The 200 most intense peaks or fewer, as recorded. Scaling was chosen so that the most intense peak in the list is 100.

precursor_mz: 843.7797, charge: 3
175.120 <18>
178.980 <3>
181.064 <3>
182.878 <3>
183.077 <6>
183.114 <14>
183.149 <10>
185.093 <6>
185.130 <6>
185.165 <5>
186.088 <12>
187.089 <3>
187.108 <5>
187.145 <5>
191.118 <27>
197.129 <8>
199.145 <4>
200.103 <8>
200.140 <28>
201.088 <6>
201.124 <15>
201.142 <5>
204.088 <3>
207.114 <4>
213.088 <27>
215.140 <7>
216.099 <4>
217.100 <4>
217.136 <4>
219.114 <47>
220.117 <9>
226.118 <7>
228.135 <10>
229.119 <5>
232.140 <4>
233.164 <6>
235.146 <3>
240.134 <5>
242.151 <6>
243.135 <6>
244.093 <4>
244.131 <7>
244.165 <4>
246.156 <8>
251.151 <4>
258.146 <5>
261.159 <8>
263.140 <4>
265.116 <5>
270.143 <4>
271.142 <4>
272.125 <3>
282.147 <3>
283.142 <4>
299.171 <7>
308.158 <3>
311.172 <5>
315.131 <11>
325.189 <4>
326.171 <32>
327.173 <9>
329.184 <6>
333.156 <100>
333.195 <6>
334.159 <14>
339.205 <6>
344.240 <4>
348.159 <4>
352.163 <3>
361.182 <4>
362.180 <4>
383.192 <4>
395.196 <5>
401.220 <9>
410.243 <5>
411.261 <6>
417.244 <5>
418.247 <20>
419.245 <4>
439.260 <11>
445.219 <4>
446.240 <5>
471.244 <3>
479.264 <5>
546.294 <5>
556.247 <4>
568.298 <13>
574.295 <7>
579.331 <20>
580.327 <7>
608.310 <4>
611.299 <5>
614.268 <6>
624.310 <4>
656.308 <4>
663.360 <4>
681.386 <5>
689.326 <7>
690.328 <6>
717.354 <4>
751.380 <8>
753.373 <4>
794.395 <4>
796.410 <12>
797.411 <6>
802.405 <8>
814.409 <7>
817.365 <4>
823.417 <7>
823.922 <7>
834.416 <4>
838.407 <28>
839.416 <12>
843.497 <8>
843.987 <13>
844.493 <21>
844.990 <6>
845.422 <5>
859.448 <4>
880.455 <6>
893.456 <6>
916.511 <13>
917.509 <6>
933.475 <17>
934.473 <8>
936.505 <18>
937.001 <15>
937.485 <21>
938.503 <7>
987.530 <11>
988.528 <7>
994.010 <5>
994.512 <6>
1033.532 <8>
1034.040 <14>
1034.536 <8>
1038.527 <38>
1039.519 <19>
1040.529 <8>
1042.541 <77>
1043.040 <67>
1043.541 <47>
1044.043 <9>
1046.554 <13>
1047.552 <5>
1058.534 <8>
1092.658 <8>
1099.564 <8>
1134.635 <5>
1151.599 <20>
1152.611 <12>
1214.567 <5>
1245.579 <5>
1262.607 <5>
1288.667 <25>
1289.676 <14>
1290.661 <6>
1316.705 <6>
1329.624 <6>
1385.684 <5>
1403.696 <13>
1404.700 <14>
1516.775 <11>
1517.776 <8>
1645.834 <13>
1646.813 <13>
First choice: FANIPDLIELDHLTVSGDVTFGR [very strong]
Mods: none | Elemental formula: C114H177N29O36 | Precursor mass error: +10.3 ppm | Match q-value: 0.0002 | Protein: UTP--glucose-1-phosphate uridylyltransferase (HERILL_LOCUS5043, A0A7R8UJS9) | Neutral mass: 2528.317 Da | Order taken from the database: F1-A2, G17-D18, V19-F21
Ions assigned: 175.120 (y1) | 183.114 (int(TV-18)) | 185.093 (int(PD-28)) | 186.088 (int(AN)) | 187.089 (int(AN) isotope) | 187.108 (int(VS)) | 187.145 (int(LT-28)) | 191.118 (a2) | 197.129 (int(LT-18)) | 200.140 (int(NI-28)) | 201.124 (int(TV)) | 201.142 (int(NI-28) isotope) | 213.088 (int(PD)) | 215.140 (int(LT)) | 219.114 (b2) | 220.117 (b2 isotope) | 226.118 (int(VSG-18)) | 228.135 (int(NI)) | 229.119 (int(DL)) | 232.140 (y2) | 243.135 (int(IE)) | 244.131 (int(VSG)) | 251.151 (int(HL)) | 272.125 (int(GDV)) | 299.171 (int(ANI)) | 325.189 (int(NIP)) | 326.171 (int(IPD)) | 327.173 (int(IPD) isotope) | 333.156 (b3) | 334.159 (b3 isotope) | 362.180 (y3-17) | 418.247 (a4) | 439.260 (int(IPDL)) | 446.240 (b4) | 471.244 (int(DLIE)) | 479.264 (int(LDHL)) | 568.298 (int(PDLIE)) | 579.331 (y5) | 681.386 (int(PDLIEL)) | 751.380 (y7) | 814.409 (y15-18^2+) | 823.417 (y15^2+) | 823.922 (y15^2+ isotope) | 838.407 (y8) | 839.416 (y8 isotope) | 936.505 (y17^2+) | 937.001 (y17^2+ isotope) | 937.485 (y9) | 994.010 (y18^2+) | 994.512 (y18^2+ isotope) | 1033.532 (y19-18^2+) | 1034.040 (y19-17^2+) | 1034.536 (y19-17^2+ isotope) | 1038.527 (y10) | 1042.541 (y19^2+) | 1043.040 (y19^2+ isotope) | 1043.541 (y19^2+ 2nd isotope) | 1044.043 (y19^2+ 3rd isotope) | 1151.599 (y11) | 1152.611 (y11 isotope) | 1288.667 (y12) | 1289.676 (y12 isotope) | 1385.684 (y13-18) | 1403.696 (y13) | 1404.700 (y13 isotope) | 1516.775 (y14) | 1517.776 (y14 isotope) | 1645.834 (y15)

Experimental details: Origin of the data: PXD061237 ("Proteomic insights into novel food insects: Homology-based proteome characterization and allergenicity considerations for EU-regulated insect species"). Experimental condition: material: dried whole insect powder. Protease used: trypsin. Spectrometer: Q Exactive HF.